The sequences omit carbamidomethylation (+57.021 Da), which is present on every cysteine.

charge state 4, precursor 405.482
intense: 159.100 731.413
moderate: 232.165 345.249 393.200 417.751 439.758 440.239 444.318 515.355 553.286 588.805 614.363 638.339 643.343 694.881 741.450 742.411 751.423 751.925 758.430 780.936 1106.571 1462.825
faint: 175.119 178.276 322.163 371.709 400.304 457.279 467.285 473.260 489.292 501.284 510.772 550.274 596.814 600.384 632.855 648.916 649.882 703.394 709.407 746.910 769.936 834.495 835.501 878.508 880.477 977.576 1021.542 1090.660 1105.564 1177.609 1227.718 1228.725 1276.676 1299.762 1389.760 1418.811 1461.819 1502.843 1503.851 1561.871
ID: TLIVAEPHVLHAYR (0.99)
Theoretical neutral mass: 1617.8991 Da
Bond coverage: 12 of 13
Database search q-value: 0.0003
Source protein: Tubulin polyglutamylase TTLL7 (Ttll7, A4Q9F0)
Residues: 302-315
Protein's organism: Mus musculus
Precursor neutral mass: 1617.899 Da
Order not fixed by the main ion series: E6-P7
Fragment ions:
* 731.413 = c13²⁺
* 159.100 = z1
* 515.355 = c5
* 553.286 = z9²⁺
* 439.758 = c8²⁺
* 440.239 = z7²⁺
* 393.200 = z3
* 444.318 = c4
* 588.805 = z10²⁺
* 742.411 = z6
* 741.450 = c7
* 751.925 = z13²⁺ 13C
* 614.363 = c11²⁺
* 345.249 = c3
* 638.339 = z11²⁺
* 751.423 = z13²⁺
* 694.881 = z12²⁺
* 758.430 = y6
* 1106.571 = z9+H
* 232.165 = c2
* 643.343 = z5
* 489.292 = c9²⁺
* 1177.609 = z10+H
* 878.508 = c8
* 880.477 = z7+H
* 1228.725 = c11 13C
* 1461.819 = c13
* 371.709 = z6²⁺
* 649.882 = c12²⁺
* 501.284 = z13³⁺
* 1276.676 = z11+H
* 322.163 = z2
* 1227.718 = c11
* 1503.851 = z13+H 13C
* 977.576 = c9
* 1389.760 = z12+H
* 175.119 = y1
* 1502.843 = z13+H
* 1105.564 = z9
* 1090.660 = c10

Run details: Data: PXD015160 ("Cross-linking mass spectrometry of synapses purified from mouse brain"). Biological source: Mus musculus. Experimental condition: material: hippocampal synaptosomes; treatment: DSSO cross-linking. The digest was prepared with trypsin. Acquired on LTQ Orbitrap with ETD.